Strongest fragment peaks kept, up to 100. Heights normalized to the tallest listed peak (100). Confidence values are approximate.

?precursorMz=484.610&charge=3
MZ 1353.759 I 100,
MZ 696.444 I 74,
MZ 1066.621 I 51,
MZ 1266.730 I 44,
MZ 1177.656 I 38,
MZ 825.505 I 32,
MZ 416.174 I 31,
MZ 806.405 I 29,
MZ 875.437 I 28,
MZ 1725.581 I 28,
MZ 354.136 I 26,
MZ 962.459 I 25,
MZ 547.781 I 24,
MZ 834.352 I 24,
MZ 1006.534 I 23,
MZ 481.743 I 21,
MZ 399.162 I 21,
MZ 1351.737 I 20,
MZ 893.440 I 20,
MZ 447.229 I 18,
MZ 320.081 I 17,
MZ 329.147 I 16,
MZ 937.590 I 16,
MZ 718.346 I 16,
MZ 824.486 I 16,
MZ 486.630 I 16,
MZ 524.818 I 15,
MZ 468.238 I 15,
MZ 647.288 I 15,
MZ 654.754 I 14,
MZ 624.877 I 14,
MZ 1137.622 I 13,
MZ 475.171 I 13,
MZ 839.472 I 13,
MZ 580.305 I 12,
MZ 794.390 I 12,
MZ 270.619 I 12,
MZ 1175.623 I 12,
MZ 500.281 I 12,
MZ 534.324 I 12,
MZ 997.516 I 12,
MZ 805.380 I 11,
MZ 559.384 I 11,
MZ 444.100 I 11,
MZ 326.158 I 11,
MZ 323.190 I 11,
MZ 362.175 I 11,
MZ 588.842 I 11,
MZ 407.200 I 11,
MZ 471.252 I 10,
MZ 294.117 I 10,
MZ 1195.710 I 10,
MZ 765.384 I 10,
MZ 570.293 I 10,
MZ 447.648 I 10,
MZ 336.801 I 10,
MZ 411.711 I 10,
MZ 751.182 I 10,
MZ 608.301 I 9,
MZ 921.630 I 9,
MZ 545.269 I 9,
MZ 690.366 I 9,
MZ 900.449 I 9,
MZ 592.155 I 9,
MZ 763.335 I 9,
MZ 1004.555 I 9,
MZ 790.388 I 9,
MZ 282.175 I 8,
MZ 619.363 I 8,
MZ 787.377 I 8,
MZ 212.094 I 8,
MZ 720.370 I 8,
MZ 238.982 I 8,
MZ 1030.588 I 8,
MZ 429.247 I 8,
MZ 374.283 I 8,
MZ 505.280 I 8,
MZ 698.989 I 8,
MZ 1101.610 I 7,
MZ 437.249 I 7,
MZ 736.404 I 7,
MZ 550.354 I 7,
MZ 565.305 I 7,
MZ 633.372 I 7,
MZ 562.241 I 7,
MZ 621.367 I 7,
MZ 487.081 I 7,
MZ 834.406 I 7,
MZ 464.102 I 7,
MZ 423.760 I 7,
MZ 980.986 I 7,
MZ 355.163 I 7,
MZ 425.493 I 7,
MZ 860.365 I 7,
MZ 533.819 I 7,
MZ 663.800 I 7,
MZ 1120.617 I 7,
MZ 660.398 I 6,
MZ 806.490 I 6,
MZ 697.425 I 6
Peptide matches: {"VSAQEIQHVSILK": "99%"}
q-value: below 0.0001 | From protein: Uncharacterized protein (SAMN05444388_103266, A0A1M5KYT1) | Location: 30-42 | Protein's organism: Flavobacterium johnsoniae | Precursor neutral mass: 1450.808 Da | Residues whose order the peaks leave open: V1-S2, A3-Q4, I6-Q7, V9-K13
Assigned peaks:
ion	m/z
int. AQE	329.147
b8^2	447.229
y9-H2O^2	524.818
y9^2	533.819
y5	559.384
y10-H2O^2	588.842
y11^2	633.372
y6	696.444
y7-H2O	806.490
b8-H2O	875.437
b8	893.440
y8	937.590
y9	1066.621
b11-NH3	1175.623
y10-NH3	1177.656

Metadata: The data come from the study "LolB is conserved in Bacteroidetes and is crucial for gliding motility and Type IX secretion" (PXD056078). The sample material stems from Flavobacterium johnsoniae. The sample was digested using trypsin. Acquired on timsTOF Pro.